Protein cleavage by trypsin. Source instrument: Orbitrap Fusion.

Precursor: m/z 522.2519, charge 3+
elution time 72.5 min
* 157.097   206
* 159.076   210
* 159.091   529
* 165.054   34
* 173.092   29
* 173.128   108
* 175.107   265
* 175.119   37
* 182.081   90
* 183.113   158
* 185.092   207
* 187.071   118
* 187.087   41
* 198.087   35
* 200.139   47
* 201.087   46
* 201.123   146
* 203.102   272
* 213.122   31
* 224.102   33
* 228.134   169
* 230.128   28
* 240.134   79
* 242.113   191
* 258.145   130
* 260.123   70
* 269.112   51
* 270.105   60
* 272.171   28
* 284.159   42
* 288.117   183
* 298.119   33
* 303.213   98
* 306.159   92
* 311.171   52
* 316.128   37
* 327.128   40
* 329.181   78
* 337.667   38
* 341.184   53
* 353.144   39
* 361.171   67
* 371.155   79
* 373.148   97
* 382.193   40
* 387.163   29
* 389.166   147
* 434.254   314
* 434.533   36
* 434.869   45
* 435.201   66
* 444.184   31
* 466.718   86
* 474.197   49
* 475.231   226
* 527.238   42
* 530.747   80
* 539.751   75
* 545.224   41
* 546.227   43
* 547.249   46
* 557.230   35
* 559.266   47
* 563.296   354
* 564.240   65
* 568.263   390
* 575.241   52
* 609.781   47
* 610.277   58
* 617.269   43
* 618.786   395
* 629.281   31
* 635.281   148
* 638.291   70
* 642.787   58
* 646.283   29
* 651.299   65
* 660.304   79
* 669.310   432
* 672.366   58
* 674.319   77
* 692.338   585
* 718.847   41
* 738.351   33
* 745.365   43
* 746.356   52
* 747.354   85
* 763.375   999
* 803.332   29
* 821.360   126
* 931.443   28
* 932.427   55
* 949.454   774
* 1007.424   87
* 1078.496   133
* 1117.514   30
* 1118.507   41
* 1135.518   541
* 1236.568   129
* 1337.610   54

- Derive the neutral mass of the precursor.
  1563.734 Da, where the mass equals 3 times (m/z − 1.00728).

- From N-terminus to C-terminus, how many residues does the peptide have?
  Number of residues: 14.

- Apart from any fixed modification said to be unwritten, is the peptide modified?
  None.

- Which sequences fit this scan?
  AGVTTGEWAEEMRK [firm, 99%]

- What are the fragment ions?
  internal-GV at 157.097, internal-TG at 159.076, immonium W at 159.091, internal-AE-CO at 173.092, internal-VT-CO at 173.128, internal-TT-CO at 175.107, internal-VT-H2O at 183.113, internal-TT-H2O at 185.092, internal-GE at 187.071, a3 at 200.139, internal-AE at 201.087, internal-VT at 201.123, internal-TT at 203.102, b3 at 228.134, internal-GVT-H2O at 240.134, internal-TTG-H2O at 242.113, internal-GVT at 258.145, internal-TTG at 260.123, internal-TGE at 288.117, internal-EW-H2O at 298.119, y2 at 303.213, b4-H2O at 311.171, internal-EW at 316.128, b4 at 329.181, y5-H2O(2+) at 337.667, internal-GEW at 373.148, y6(2+) at 382.193, internal-EWA at 387.163, internal-TTGE at 389.166, y3 at 434.254, internal-GEWA at 444.184, y7-NH3(2+) at 466.718, internal-TGEW at 474.197, y7(2+) at 475.231, y8-H2O(2+) at 530.747, y8(2+) at 539.751, y4 at 563.296, y9(2+) at 568.263, y10-H2O(2+) at 609.781, y10-NH3(2+) at 610.277, y10(2+) at 618.786, y11-H2O(2+) at 660.304, y11(2+) at 669.310, y5 at 692.338, y12(2+) at 718.847, y13-H2O(2+) at 738.351, y6-H2O at 745.365, y13(2+) at 747.354, y6 at 763.375, y7-H2O at 931.443, y7-NH3 at 932.427, y7 at 949.454, y8 at 1078.496, y9-H2O at 1117.514, y9 at 1135.518, y10 at 1236.568, y11 at 1337.610

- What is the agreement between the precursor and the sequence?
  Calculated m/z 522.2523 implies an error of -0.8 ppm.

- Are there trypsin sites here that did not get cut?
  1 left uncut: after R13.

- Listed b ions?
  b3 and b4.

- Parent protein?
  Methylmalonyl-CoA mutase (SPO0368, Q5LXF8, Ruegeria pomeroyi), residues 480 to 493.